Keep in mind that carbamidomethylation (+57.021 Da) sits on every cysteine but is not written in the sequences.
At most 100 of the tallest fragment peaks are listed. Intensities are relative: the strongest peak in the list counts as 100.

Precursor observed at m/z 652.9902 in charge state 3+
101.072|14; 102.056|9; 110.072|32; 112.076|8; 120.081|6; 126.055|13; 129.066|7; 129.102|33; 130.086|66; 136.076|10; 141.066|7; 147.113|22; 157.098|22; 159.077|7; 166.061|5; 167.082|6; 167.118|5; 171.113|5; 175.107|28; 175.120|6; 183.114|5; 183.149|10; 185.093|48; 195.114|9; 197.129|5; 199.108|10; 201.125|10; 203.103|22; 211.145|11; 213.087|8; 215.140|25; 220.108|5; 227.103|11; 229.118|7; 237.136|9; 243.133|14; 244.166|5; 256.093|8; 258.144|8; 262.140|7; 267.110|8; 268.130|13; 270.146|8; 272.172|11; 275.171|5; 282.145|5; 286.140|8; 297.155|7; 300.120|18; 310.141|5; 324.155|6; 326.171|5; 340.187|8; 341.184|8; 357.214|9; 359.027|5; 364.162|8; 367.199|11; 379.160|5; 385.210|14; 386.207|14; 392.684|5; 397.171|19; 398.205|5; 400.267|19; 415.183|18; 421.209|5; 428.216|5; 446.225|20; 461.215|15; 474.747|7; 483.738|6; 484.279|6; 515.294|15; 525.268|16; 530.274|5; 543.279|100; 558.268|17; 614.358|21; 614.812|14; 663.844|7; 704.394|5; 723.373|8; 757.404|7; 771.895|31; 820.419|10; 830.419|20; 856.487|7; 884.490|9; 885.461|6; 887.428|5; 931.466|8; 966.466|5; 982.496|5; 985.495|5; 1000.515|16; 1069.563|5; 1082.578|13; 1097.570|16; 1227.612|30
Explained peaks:
- y1, 147.11
- y2, 262.14
- y4, 446.23
- y5, 543.28
- y7, 757.40
- y8, 856.49
- y10, 1082.58
- y13++, 723.37
- y14++, 771.90
- y15++, 820.42
- b2, 203.10
- b4, 415.18
- y1-H2O, 129.10
- y1-NH3, 130.09
- y4-H2O, 428.22
- y5-H2O, 525.27
- b2-H2O, 185.09
- b3-H2O, 300.12
- b4-H2O, 397.17
- a2, 175.11
- int. PPS, 282.15
- int. DPP, 310.14
- int. PPE, 324.16
- int. PEV, 326.17
- int. PEH, 364.16
- int. PPPE, 421.21
- int. PPEH, 461.22
- int. PPPEH, 558.27
- imm E, 102.06
- imm H, 110.07
Proposed sequence: TTDPPPEHPEVTLPPSDK
ID confidence: very strong
Formula: C86H133N21O31
Calculated mass: 1955.9476 Da
Mass error: +0.6 ppm
Cleavages seen: 11 of 17
Species: Homo sapiens
Neutral mass: 1955.949 Da
Order not shown by the fragments: P6-H8, P9-E10, T12-L13, P15-S16

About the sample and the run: The material is from Homo sapiens. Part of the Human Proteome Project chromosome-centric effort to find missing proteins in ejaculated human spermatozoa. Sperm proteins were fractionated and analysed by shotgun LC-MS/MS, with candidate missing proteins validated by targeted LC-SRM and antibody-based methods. Conditions of this sample: material: ejaculated spermatozoa. Enzymatic digestion was performed using trypsin. Fragmentation mode: HCD.